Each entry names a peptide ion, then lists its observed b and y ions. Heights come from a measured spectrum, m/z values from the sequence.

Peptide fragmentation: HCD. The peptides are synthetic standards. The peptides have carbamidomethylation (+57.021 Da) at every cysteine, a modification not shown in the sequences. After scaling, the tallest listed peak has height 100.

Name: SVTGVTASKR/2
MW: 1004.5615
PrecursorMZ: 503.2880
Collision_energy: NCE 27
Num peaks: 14
175.119 19 y1
187.108 39 b2
288.155 8 b3
331.203 3 y6 2+
345.177 7 b4
359.714 14 y7 2+
410.238 100 y8 2+
444.245 3 b5
459.772 6 y9 2+
461.283 9 y4
562.331 52 y5
661.399 12 y6
718.421 42 y7
819.468 84 y8

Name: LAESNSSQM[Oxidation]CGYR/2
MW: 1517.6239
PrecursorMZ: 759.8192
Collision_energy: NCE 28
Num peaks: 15
175.119 24 y1
185.128 100 b2
314.171 33 b3
395.204 28 y3
401.203 18 b4
555.234 35 y4
667.759 31 y11 2+
702.270 40 y5
703.277 31 y12 2+
830.328 29 y6
917.360 71 y7
1004.392 70 y8
1118.435 39 y9
1205.467 71 y10
1334.510 28 y11

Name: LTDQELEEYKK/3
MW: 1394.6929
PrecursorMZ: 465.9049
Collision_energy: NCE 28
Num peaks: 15
147.113 15 y1
215.139 20 b2
275.208 5 y2
405.224 5 y6 2+
438.271 8 y3
469.745 4 y7 2+
533.774 15 y8 2+
567.314 12 y4
587.267 8 b5
591.288 69 y9 2+
641.812 100 y10 2+
696.356 16 y5
809.440 11 y6
938.483 14 y7
1066.542 3 y8

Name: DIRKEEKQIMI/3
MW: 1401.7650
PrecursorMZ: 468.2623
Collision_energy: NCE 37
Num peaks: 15
132.102 82 y1
229.118 8 b2
263.142 22 y2
321.682 9 b5 2+
385.219 16 b3
386.203 12 b6 2+
450.251 44 b7 2+
513.314 27 b4
514.280 100 b8 2+
570.822 60 b9 2+
636.342 7 b10 2+
642.357 10 b5
771.400 22 b6
899.495 21 b7
1027.553 10 b8

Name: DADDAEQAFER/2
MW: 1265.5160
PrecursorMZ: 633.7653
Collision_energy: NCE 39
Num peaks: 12
175.119 83 y1
187.071 100 b2
302.098 53 b3
304.162 20 y2
417.125 18 b4
451.230 35 y3
522.267 60 y4
650.326 76 y5
779.368 76 y6
850.405 77 y7
965.432 42 y8
1080.459 42 y9

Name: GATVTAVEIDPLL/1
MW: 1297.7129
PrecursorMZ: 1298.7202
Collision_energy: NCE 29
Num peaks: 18
230.114 12 b3
245.186 5 y2
329.182 22 b4
342.239 85 y3
430.230 30 b5
457.266 28 y4
501.267 100 b6
570.350 3 y5
600.335 86 b7
699.392 8 y6
729.378 80 b8
798.461 9 y7
842.462 37 b9
869.498 2 y8
957.489 20 b10
970.546 2 y9
1054.542 4 b11
1167.626 6 b12

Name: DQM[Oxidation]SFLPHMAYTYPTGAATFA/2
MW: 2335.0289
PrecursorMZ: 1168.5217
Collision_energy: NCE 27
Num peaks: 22
237.123 38 y2
244.093 18 b2
338.171 12 y3
391.128 10 b3
409.208 9 y4
478.160 9 b4
480.245 6 y5
625.229 11 b5
719.810 7 b12 2+
735.367 100 y8
738.313 14 b6
898.430 15 y9
928.903 6 b16 2+
964.421 19 b17 2+
972.424 6 b8
999.940 16 b18 2+
1103.465 9 b9
1123.998 8 b20 2+
1174.502 17 b10
1337.565 15 b11
1438.613 11 b12
1601.676 11 b13

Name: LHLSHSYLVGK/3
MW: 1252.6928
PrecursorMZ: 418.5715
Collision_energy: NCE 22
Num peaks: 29
147.113 9 y1
204.134 20 y2
208.647 1 y4 2+
251.150 59 b2
290.179 1 y5 2+
294.666 29 b5 2+
303.203 13 y3
333.695 4 y6 2+
338.182 22 b6 2+
364.234 6 b3
402.224 20 y7 2+
416.287 20 y4
419.714 23 b7 2+
445.740 20 y8 2+
451.266 3 b4
476.256 19 b8 2+
502.282 100 y9 2+
525.790 6 b9 2+
554.301 7 b10 2+
570.812 49 y10 2+
579.350 16 y5
588.325 4 b5
666.382 27 y6
675.357 3 b6
803.441 2 y7
838.421 4 b7
890.473 4 y8
951.505 5 b8
1003.557 1 y9

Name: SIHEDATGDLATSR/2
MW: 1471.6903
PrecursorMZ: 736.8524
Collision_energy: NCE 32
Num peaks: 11
175.119 26 y1
338.182 36 b3
467.225 6 b4
547.320 24 y5
582.252 13 b5
636.794 100 y12 2+
820.416 27 y8
891.453 31 y9
1006.480 48 y10
1135.523 63 y11
1272.582 9 y12